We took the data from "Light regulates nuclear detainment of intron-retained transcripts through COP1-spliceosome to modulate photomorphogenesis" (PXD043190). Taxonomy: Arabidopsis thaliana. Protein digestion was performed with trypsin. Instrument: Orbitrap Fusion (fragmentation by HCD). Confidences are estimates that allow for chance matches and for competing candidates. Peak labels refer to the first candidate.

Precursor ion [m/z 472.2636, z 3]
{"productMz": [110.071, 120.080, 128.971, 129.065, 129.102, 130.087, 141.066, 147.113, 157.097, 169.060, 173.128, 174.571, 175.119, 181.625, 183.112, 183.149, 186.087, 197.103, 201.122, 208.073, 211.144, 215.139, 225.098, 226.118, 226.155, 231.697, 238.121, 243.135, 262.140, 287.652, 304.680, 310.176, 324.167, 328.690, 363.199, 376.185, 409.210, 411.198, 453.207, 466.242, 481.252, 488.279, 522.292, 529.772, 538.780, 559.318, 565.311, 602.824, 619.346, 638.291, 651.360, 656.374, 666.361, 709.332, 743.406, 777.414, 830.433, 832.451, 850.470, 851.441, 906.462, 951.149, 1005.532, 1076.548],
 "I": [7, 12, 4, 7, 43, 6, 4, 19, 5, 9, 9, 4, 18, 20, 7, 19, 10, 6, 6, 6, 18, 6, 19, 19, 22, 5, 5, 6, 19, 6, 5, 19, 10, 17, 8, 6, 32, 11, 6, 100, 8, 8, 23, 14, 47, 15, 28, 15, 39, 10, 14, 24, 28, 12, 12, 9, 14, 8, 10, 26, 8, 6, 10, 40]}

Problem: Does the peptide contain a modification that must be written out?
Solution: No reportable modification.

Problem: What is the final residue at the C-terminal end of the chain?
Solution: Arginine [R].

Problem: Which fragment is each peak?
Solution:
175.119: y1
466.242: y4
565.311: y5
666.361: y6
851.441: y8
1076.548: y10
538.780: y10++
602.824: y11++
651.360: y12++
211.144: b2
850.470: b8
481.252: y9-H2O++
529.772: y10-H2O++
183.149: a2
129.102: internal-VG-CO
157.097: internal-VG
173.128: internal-TV-CO
183.112: internal-TV-H2O
186.087: internal-QG
201.122: internal-TV
226.118: internal-PQ
226.155: internal-PK
411.198: internal-PQGQ
120.080: imm. F

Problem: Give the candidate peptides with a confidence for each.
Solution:
1. LPKPQGQTVGSFR (0.99)

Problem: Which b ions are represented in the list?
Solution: b2 and b8.